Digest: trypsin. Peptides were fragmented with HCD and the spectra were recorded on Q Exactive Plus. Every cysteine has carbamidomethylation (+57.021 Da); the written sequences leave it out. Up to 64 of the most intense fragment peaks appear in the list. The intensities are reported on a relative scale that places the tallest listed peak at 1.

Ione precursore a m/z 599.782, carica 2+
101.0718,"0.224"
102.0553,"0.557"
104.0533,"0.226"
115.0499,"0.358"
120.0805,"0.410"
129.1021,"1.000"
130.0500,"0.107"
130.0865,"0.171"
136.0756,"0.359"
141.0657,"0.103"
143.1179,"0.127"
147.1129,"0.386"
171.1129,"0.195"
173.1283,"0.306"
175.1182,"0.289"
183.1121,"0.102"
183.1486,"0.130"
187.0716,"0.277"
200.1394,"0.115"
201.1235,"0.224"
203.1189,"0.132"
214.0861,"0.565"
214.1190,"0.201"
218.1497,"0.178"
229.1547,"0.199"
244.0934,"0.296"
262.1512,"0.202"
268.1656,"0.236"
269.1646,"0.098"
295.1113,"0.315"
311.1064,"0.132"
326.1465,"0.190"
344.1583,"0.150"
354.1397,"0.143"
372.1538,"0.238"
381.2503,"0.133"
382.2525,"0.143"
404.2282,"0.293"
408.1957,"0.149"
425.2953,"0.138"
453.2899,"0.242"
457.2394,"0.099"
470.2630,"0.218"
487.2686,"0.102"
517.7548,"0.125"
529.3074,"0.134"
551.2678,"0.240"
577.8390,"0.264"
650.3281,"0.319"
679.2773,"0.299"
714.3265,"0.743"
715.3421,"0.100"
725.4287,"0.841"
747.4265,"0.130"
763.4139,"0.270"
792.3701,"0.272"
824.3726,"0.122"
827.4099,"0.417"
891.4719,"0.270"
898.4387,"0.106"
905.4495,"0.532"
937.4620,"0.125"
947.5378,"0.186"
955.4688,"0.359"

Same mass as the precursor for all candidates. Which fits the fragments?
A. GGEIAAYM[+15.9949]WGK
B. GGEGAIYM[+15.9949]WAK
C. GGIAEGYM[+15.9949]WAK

B - GGEGAIYM[+15.9949]WAK.

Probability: 0.99
Annotated peaks: 102.0553 E immonium, 104.0533 M immonium, 115.0499 b2, 129.1021 y1-H2O, 130.0865 y1-NH3, 136.0756 Y immonium, 147.1129 y1, 200.1394 y2-H2O, 201.1235 y2-NH3, 218.1497 y2, 244.0934 b3, 344.1583 a5, 354.1397 b5-H2O, 372.1538 b5, 404.2282 y3, 487.2686 y4-CH4SO, 551.2678 y4, 650.3281 y5-CH4SO, 714.3265 y5, 763.4139 y6-CH4SO, 827.4099 y6, 891.4719 y8-CH4SO, 955.4688 y8